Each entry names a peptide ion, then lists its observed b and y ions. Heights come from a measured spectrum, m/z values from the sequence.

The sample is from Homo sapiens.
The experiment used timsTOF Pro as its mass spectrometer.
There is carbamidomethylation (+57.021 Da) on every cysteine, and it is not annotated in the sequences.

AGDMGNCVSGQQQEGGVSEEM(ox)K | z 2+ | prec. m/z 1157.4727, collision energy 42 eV
-----
423.191[58%] "y3"
639.265[36%] "y5"
805.297[55%] "b8"
852.377[100%] "y8"
981.419[44%] "y9"
-----

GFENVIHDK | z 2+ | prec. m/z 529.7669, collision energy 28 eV
-----
262.140[99%] "y2"
399.199[8%] "y3"
512.283[91%] "y4"
547.251[62%] "b5"
611.351[30%] "y5"
725.394[40%] "y6"
854.437[100%] "y7"
-----

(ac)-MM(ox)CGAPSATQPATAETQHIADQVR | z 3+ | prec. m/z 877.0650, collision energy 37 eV
-----
321.094[53%] "b2"
402.246[70%] "y3"
481.124[100%] "b3"
517.273[58%] "y4"
538.146[45%] "b4"
588.310[39%] "y5"
609.183[55%] "b5"
684.847[62%] "y12^2+"
701.394[81%] "y6"
768.892[45%] "y14^2+"
838.453[39%] "y7"
864.305[38%] "b8"
883.445[53%] "y16^2+"
918.964[61%] "y17^2+"
962.480[76%] "y18^2+"
1011.006[94%] "y19^2+"
1046.525[40%] "y20^2+"
1067.559[60%] "y9"
1075.035[45%] "y21^2+"
1155.051[53%] "y22^2+"
-----

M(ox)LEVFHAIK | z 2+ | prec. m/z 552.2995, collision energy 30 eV
-----
260.197[54%] "y2"
261.127[33%] "b2"
331.234[47%] "y3"
390.169[100%] "b3"
468.293[65%] "y4"
489.238[67%] "b4"
615.361[90%] "y5"
636.306[62%] "b5"
714.430[53%] "y6"
843.472[44%] "y7"
956.556[16%] "y8"
957.486[44%] "b8"
-----

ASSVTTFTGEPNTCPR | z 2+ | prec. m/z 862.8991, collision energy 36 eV
-----
272.172[68%] "y2"
345.177[64%] "b4"
432.202[18%] "y3"
446.225[62%] "b5"
533.250[54%] "y4"
547.272[46%] "b6"
694.341[44%] "b7"
744.346[73%] "y6"
795.388[64%] "b8"
873.388[31%] "y7"
930.410[26%] "y8"
981.452[19%] "b10"
1031.458[100%] "y9"
1178.526[28%] "y10"
1279.574[24%] "y11"
1380.621[86%] "y12"
1479.690[26%] "y13"
-----

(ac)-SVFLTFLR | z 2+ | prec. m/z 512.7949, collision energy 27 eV
-----
376.187[47%] "b3"
435.271[45%] "y3"
536.319[32%] "y4"
649.403[45%] "y5"
796.472[100%] "y6"
-----